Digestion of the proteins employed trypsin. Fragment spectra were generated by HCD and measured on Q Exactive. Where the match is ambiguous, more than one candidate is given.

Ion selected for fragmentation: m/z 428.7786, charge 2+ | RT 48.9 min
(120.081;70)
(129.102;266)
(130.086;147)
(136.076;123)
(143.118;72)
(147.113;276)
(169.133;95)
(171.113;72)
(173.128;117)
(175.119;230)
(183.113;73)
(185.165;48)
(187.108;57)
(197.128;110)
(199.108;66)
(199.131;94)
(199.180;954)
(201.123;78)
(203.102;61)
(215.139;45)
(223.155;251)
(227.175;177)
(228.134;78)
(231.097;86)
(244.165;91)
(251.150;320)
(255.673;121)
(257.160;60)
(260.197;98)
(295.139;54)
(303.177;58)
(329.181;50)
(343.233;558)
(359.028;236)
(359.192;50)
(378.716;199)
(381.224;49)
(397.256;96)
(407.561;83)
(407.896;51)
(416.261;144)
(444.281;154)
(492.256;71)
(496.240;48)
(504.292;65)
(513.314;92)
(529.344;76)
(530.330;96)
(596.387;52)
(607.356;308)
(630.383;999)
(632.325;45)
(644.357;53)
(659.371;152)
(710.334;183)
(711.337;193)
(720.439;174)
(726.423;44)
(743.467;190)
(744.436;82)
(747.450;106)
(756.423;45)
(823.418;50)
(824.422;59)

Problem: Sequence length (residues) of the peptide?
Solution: A total of 8 residues.

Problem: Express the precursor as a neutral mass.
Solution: It is 855.543 Da, since (m/z − 1.00728) × 2 gives that value.

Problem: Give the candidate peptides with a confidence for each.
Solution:
* IISVTPVK	almost certain

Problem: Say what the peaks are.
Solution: 129.102 (y1-18) | 130.086 (y1-17) | 147.113 (y1) | 199.180 (a2) | 227.175 (b2) | 343.233 (y3) | 444.281 (y4) | 630.383 (y6) | 743.467 (y7)

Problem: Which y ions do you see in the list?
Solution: y1, y3, y4, y6 and y7.

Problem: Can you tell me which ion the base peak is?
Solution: The ion at m/z 630.383 is y6, corresponding to the last 6 residues (SVTPVK), charge 1+.

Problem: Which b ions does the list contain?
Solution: b2.

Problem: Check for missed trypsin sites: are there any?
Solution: None present.